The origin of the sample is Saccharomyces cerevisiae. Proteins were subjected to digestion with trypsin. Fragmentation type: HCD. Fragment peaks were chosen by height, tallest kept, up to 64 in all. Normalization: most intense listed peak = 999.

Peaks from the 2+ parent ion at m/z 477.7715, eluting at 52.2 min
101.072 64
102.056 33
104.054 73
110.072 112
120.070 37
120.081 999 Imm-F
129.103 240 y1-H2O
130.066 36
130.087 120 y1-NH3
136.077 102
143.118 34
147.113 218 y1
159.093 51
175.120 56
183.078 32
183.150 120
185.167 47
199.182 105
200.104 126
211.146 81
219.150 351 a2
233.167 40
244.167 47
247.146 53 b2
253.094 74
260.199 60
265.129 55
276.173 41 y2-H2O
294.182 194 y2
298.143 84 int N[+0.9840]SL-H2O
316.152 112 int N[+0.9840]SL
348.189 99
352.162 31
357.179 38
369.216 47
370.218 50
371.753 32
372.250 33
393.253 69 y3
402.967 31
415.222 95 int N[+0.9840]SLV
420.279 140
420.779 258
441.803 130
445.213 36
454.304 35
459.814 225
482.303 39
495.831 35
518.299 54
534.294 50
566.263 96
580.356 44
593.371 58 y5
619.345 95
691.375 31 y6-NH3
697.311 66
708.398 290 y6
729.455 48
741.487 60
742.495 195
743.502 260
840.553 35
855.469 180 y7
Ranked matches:
1) VFN[+0.9840]SLVFK (confident)
Molecular formula: C47H71N9O12; Mass error: +6.5 ppm; Backbone bonds with an ion: 6 of 7; Protein match: Ribosome-recycling factor, mitochondrial (RRF1, P38771); Protein positions: 82-89; Protein's organism: Saccharomyces cerevisiae; Measured neutral mass: 953.528 Da; Order not shown by the fragments: S4-L5